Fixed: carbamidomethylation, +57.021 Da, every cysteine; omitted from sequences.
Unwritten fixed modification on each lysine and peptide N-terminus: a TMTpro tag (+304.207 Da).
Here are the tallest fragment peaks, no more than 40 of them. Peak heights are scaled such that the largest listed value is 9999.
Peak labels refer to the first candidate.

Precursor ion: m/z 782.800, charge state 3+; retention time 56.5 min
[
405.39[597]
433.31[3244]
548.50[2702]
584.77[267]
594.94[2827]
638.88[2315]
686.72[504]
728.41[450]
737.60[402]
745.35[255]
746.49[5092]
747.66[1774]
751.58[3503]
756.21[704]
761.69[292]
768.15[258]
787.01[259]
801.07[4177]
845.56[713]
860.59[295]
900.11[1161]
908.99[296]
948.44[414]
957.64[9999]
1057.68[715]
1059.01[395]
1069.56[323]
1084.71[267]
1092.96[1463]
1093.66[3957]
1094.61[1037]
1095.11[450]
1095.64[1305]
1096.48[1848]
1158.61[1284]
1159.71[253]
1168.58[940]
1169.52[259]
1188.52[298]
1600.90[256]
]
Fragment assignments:
  405.39 a1+
  433.31 b1+
  548.50 y2+
  594.94 b5++
  638.88 y12+++
  728.41 y4-H2O+
  746.49 y4+
  747.66 y4+ M+1
  751.58 b8++
  801.07 b9++
  845.56 y5+
  860.59 y10++
  900.11 b11++ or y11-H2O++
  908.99 y11++
  957.64 y12++
  1158.61 y8+
  1159.71 y8+ M+1
  1600.90 b9+
Interpretation: QPPKEPSEVPTPK (very high, 99%)
Elemental formula: C88[13C]21H179N19[15N]6O30; Theoretical neutral mass: 2345.3776 Da; Cleavages seen: 7 of 12; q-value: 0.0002; Order not shown by the fragments: K4-E5, P6-E8, P10-T11, P12-K13

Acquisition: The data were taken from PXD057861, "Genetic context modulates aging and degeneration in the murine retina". Material from Mus musculus was analysed. Conditions of this sample: material: retina; mixed conditions: nine mouse strains at 4, 12 and 18 months, both sexes, plus pooled carrier channel. Digestion was done with trypsin. Data were collected with CID fragmentation on Orbitrap Eclipse. Fragment tolerance: 0.5 m/z.